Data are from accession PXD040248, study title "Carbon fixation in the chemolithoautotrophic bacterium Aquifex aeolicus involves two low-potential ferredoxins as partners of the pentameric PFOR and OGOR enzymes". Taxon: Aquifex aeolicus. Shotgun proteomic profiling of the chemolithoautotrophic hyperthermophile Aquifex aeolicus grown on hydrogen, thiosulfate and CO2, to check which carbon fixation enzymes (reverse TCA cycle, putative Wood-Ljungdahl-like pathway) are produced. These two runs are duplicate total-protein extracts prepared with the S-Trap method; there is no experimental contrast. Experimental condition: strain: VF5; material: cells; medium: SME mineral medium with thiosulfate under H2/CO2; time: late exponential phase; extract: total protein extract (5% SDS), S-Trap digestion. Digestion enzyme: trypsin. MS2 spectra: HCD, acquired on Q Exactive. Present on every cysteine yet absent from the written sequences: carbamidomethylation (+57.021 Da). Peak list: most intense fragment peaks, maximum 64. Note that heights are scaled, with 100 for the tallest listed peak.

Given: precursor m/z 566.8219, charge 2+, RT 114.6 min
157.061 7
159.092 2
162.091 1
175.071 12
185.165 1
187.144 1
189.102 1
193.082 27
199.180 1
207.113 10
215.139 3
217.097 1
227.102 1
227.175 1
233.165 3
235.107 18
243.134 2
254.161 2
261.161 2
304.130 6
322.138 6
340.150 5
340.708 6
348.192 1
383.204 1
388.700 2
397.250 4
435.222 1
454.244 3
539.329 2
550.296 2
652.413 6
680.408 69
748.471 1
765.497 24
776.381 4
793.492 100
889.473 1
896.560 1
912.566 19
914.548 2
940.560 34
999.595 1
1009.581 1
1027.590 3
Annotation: 193.082 (y2); 340.150 (y3); 254.161 (b2); 383.204 (b3); 454.244 (b4); 680.408 (b6); 340.708 (b6 2+); 793.492 (b7); 397.250 (b7 2+); 940.560 (b8); 1027.590 (b9); 175.071 (y2-H2O); 322.138 (y3-H2O); 435.222 (y4-H2O); 550.296 (b5-NH3); 1009.581 (b9-H2O); 652.413 (a6); 765.497 (a7); 912.566 (a8); 999.595 (a9); 199.180 (IL-CO internal); 207.113 (FS-CO internal); 217.097 (FS-H2O internal); 227.102 (PE internal); 227.175 (IL internal); 233.165 (IF-CO internal); 235.107 (FS internal); 261.161 (IF internal); 348.192 (IFS internal)
ID: RPEAILIFSS - 99%
Mods: none | Elemental formula: C52H85N13O15 | Calculated mass: 1131.6288 Da | Error: +0.4 ppm | Matched intensity: 91% | Bond coverage: 7 of 9 | Protein: Bacteriocin (aq_1760, O67639) | Taxon: Aquifex aeolicus | Precursor neutral mass: 1131.629 Da | Order not fixed by the main ion series: R1-P2